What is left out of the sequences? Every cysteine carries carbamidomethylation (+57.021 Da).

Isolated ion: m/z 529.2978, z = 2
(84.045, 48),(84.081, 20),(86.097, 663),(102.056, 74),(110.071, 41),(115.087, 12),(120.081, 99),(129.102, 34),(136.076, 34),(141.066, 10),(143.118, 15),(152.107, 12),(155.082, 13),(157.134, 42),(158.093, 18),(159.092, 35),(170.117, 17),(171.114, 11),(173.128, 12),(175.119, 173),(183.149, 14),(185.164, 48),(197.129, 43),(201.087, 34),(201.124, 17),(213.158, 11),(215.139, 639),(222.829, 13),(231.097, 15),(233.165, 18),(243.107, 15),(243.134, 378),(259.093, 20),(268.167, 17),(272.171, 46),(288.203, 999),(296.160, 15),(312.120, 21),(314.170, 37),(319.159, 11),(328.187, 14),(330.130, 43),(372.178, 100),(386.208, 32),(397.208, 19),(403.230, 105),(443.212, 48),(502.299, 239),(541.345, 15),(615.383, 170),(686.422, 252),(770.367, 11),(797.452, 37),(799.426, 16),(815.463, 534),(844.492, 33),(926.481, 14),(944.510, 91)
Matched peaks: 175.119 = y(1) +R | 288.203 = y(2) +I | 403.230 = y(3) +D | 502.299 = y(4) +V | 615.383 = y(5) +I | 686.422 = y(6) +A | 815.463 = y(7) +E | 944.510 = y(8) +E | 243.134 = b(2) +LE | 372.178 = b(3) +E | 443.212 = b(4) +A | 158.093 = y(1)-NH3 | 386.208 = y(3)-NH3 | 797.452 = y(7)-H2O | 215.139 = a(2) | 185.164 = int IV-CO | 201.087 = int EA | 213.158 = int IV | 231.097 = int EE-CO | 259.093 = int EE | 296.160 = int EAI-H2O | 312.120 = int EEA-H2O | 314.170 = int EAI | 328.187 = int IVD | 330.130 = int EEA | 84.045 = E-H2O immonium | 86.097 = L/I immonium | 102.056 = E immonium
Candidates, best first:
1. LEEAIVDIR | firm, 99%
Monoisotopic mass: 1056.5815 Da; Bond coverage: 8 of 8; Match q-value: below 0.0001; Source protein: Eukaryotic translation initiation factor 2 subunit alpha (BJF96_g7903, A0A2J8BVP1); Position in protein: 247-255; Observed mass: 1056.581 Da; Order not fixed by the main ion series: none

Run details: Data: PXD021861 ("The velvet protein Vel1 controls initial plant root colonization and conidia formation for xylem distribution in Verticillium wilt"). The origin of the sample is Verticillium dahliae JR2. Sample details: strain: JR2; material: mycelium; medium: potato dextrose medium; time: 72 h growth; extract: GFP-Trap affinity pull-down. The peptides result from digestion with trypsin. What were the spectra measured on? Q Exactive HF. Charge deconvolution was applied to those fragments whose charge was readable.